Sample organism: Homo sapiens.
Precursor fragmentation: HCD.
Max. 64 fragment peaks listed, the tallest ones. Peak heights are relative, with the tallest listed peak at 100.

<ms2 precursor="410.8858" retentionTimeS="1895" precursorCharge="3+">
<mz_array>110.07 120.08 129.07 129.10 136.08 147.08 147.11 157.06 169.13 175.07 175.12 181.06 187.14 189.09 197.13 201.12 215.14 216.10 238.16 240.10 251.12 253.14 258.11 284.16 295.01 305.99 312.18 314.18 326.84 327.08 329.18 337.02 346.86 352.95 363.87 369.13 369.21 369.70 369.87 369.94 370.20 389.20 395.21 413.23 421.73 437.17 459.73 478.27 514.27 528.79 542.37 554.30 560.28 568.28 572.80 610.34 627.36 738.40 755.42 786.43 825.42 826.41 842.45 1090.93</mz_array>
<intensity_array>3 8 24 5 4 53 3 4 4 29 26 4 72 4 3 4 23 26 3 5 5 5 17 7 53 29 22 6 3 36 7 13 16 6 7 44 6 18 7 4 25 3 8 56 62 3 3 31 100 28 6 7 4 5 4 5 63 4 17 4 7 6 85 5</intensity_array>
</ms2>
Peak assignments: 110.07 is imm. H, 147.08 is a2, 157.06 is b2-H2O, 175.07 is b2, 175.12 is y1, 187.14 is int(TL-CO), 189.09 is int(ST), 197.13 is int(TL-H2O), 201.12 is int(LS), 215.14 is int(TL), 216.10 is int(SQ), 258.11 is b3-H2O, 312.18 is y2, 314.18 is y5^2, 329.18 is int(LSQ), 369.21 is y6-H2O^2, 369.70 is y6-NH3^2, 389.20 is b4, 413.23 is y3, 421.73 is y7^2, 478.27 is y8^2, 514.27 is y4, 528.79 is y9^2, 627.36 is y5, 738.40 is y6-NH3, 755.42 is y6, 825.42 is y7-NH3, 842.45 is y7
Assignment: SSTLSQLTTHR
Confidence in the match: 0.99
PTMs: none | Formula: C50H87N17O19 | Calculated mass: 1229.6364 Da | Precursor error: -0.7 ppm | Source protein: Cyclic AMP-responsive element-binding protein 5 (CREB5, Q02930) | Position in protein: 491-501 | Taxon: Homo sapiens | Observed mass: 1229.636 Da